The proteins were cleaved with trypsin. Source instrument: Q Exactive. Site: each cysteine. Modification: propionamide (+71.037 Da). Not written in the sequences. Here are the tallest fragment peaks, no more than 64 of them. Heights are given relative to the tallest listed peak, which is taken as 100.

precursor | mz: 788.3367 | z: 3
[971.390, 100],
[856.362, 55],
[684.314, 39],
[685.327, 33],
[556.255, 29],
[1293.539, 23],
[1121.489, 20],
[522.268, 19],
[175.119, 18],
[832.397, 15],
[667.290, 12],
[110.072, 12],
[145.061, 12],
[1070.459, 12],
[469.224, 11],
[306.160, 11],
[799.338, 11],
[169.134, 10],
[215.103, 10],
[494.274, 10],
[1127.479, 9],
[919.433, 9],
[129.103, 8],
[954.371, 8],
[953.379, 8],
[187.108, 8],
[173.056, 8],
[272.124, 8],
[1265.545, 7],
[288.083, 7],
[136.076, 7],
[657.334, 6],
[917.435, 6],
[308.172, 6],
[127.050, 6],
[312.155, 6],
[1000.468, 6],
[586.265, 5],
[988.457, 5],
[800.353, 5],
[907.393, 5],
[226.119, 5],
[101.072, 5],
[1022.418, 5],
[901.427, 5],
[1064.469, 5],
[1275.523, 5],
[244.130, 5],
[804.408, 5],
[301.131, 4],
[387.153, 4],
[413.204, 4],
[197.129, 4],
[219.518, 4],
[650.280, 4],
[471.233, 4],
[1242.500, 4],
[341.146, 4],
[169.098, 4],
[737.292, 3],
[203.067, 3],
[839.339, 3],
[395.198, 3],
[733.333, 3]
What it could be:
1. VDGLHYFSSDN(deam)GVDGDQSYMR - 99%
Formula: C100H143N27O38S | Theoretical neutral mass: 2361.9808 Da | Error: +3.2 ppm | Backbone bonds with an ion: 17 of 20 | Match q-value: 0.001 | Order not shown by the fragments: V1-D2, L4-H5, S9-D10
Assigned peaks: 971.39 [y8]; 856.36 [y7]; 684.31 [y5]; 685.33 [b6]; 556.26 [y4]; 1293.54 [b12]; 1121.49 [b10]; 522.27 [b5]; 175.12 [y1]; 832.40 [b7]; 667.29 [y5-17]; 110.07 [H immonium]; 145.06 [internal DG-28]; 1070.46 [y9]; 469.22 [y3]; 306.16 [y2]; 799.34 [y6]; 215.10 [b2]; 494.27 [a5]; 1127.48 [y10]; 919.43 [b8]; 954.37 [y8-17]; 953.38 [y8-18]; 187.11 [a2]; 173.06 [internal DG]; 272.12 [b3]; 1265.55 [a12]; 288.08 [internal DN(deam)G]; 136.08 [Y immonium]; 657.33 [a6]; 308.17 [internal GLH]; 988.46 [b9-18]; 101.07 [Q immonium]; 901.43 [b8-18]; 1275.52 [b12-18]; 244.13 [a3]; 804.41 [a7]; 301.13 [internal HY]; 387.15 [internal DN(deam)GV]; 471.23 [internal GLHY]; 1242.50 [y11]; 203.07 [internal SD]; 839.34 [y7-17]